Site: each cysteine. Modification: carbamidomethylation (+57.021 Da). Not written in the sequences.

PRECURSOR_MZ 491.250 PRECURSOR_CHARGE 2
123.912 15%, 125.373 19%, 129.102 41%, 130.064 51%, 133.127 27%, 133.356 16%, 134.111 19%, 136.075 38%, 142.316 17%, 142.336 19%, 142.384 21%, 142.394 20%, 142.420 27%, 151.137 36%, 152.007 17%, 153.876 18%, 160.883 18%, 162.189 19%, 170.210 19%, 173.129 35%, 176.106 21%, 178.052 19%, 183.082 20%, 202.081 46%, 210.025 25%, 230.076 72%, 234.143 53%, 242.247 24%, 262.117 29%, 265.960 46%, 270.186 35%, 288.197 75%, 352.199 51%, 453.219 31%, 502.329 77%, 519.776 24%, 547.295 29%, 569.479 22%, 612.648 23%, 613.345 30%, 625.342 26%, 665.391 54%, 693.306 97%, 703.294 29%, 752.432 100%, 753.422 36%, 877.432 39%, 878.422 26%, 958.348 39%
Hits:
1) NDSYTLHK(+4) (confidence 99%)
Molecular formula: C42H60[2H]4N12O15
Calculated mass: 980.4865 Da
Explained intensity: 37%
Backbone bonds with an ion: 5 of 7
Organism: Homo sapiens
Precursor neutral mass: 980.485 Da
Order not shown by the fragments: N1-D2, T5-L6
Interpreted peaks:
* 151.137 = y1
* 288.197 = y2
* 502.329 = y4
* 665.391 = y5
* 752.432 = y6
* 230.076 = b2
* 133.127 = y1-H2O
* 134.111 = y1-NH3
* 270.186 = y2-H2O
* 202.081 = a2
* 352.199 = TLH internal
* 136.075 = immonium Y

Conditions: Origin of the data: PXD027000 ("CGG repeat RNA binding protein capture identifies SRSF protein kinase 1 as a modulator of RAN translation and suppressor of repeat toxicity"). Species: Homo sapiens. Conditions of this sample: strain: HEK293T; material: cells; extract: FLAG pull-down of PP7-tagged RNA. The proteins had been digested by trypsin. Measured on Orbitrap Fusion (HCD).